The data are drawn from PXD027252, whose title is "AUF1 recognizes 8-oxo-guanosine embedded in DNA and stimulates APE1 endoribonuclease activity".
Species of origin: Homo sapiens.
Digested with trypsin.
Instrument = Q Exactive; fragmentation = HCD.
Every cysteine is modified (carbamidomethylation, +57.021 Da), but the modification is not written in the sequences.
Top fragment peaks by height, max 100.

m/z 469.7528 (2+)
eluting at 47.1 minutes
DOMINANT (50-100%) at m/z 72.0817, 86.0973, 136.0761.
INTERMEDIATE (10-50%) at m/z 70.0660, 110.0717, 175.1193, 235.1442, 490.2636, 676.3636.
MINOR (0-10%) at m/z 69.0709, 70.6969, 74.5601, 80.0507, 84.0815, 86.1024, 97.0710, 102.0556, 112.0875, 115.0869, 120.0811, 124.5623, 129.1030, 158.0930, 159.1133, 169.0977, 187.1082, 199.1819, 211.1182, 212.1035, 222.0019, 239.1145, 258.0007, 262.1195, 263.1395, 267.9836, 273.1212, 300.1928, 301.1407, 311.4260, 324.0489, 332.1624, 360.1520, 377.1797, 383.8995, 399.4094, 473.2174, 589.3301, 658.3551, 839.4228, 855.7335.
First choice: VYSVLSDR
Confidence: 99%
Not ruled out: none in contention
Modifications: none
Elemental formula: C41H67N11O14
Monoisotopic mass: 937.4869 Da
Matched intensity: 74%
Protein match: DnaJ homolog subfamily C member 9 (DNAJC9, Q8WXX5)
Observed mass: 937.491 Da
Peak labels: immonium V at 72.0817 | immonium L/I at 86.0973 | immonium R-NH3 at 112.0875 | immonium Y at 136.0761 | y1-NH3 at 158.0930 | internal SV-CO at 159.1133 | internal SV-H2O at 169.0977 | y1 at 175.1193 | internal SV at 187.1082 | a2 at 235.1442 | b2 at 263.1395 | y2-NH3 at 273.1212 | internal SVL at 300.1928 | b3-H2O at 332.1624 | y3-NH3 at 360.1520 | y3 at 377.1797 | y4 at 490.2636 | y5 at 589.3301 | y6-H2O at 658.3551 | y6 at 676.3636 | y7 at 839.4228